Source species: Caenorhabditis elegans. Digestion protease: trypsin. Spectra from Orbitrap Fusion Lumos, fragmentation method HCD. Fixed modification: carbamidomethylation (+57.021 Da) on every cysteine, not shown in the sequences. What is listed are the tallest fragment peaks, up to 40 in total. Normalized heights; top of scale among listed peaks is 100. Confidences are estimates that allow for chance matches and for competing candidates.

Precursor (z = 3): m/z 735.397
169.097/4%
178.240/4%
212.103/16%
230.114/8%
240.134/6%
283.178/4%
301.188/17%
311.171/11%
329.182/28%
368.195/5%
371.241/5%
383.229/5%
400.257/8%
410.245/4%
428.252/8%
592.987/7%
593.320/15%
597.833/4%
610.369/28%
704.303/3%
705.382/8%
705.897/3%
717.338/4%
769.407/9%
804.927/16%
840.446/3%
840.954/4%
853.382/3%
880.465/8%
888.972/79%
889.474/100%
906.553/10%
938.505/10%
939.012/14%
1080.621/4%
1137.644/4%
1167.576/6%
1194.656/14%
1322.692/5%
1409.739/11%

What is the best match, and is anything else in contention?
GTAVVPAAGASQGGSSPAKPAAPVR
Estimated probability: 99%

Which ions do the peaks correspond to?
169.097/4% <internal PA>
178.240/4% <n/a>
212.103/16% <b3-H2O>
230.114/8% <b3>
240.134/6% <internal PAA>
283.178/4% <n/a>
301.188/17% <a4>
311.171/11% <b4-H2O>
329.182/28% <b4>
368.195/5% <internal PAAGA>
371.241/5% <y3>
383.229/5% <n/a>
400.257/8% <a5>
410.245/4% <b5-H2O>
428.252/8% <b5>
592.987/7% <n/a>
593.320/15% <n/a>
597.833/4% <y13^2>
610.369/28% <y6>
704.303/3% <n/a>
705.382/8% <y15^2>
705.897/3% <n/a>
717.338/4% <n/a>
769.407/9% <y17^2>
804.927/16% <y18^2>
840.446/3% <y19^2>
840.954/4% <y19^2 M+1>
853.382/3% <n/a>
880.465/8% <y20-NH3^2>
888.972/79% <y20^2>
889.474/100% <y20^2 M+1>
906.553/10% <y9>
938.505/10% <y21^2>
939.012/14% <y21^2 M+1>
1080.621/4% <y11>
1137.644/4% <y12>
1167.576/6% <n/a>
1194.656/14% <y13>
1322.692/5% <n/a>
1409.739/11% <y15>

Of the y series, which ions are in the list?
y3, y6, y9, y11, y12, y13, y15, y17, y18, y19, y20 and y21.

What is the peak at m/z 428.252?
The ion b5 accounts for m/z 428.252: the first 5 residues (GTAVV), charge 1+.